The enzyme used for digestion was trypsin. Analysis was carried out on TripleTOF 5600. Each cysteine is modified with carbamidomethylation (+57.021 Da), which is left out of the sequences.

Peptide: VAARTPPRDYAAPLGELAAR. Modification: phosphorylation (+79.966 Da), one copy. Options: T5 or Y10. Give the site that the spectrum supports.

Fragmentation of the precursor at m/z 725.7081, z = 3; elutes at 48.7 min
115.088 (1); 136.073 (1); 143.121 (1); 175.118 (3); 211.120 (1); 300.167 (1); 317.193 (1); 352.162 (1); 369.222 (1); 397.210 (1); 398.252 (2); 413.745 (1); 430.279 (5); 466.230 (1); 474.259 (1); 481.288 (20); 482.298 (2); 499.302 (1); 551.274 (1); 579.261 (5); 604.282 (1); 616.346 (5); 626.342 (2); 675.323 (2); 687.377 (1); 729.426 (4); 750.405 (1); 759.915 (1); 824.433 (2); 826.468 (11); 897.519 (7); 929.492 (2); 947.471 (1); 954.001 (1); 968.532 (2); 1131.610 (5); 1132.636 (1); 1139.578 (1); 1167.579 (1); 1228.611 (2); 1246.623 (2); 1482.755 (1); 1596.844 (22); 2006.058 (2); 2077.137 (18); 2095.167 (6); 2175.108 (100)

VAART[+79.9663]PPRDYAAPLGELAAR, with T5 as the site. The ion evidence from b5 at 579.261, y11 at 1131.610 and y15 at 1596.844 matches a modified T5 and not a modification on Y10.

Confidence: near certain
Fragment ions:
136.073 immonium Y
175.118 y1
300.167 y3-NH3
317.193 y3
397.210 internal-PLGE
398.252 b4
413.745 y8++
430.279 y4
481.288 b5-H3PO4
551.274 a5
579.261 b5
604.282 b10++
616.346 y6
626.342 b12-H3PO4++
675.323 b12++
729.426 y7
750.405 y14++
759.915 b15-H3PO4++
824.433 b16-H3PO4++
826.468 y8
897.519 y9
954.001 y18-H3PO4++
1131.610 y11
1228.611 y12-H2O
1246.623 y12
1482.755 y14-NH3
1596.844 y15
2175.108 parent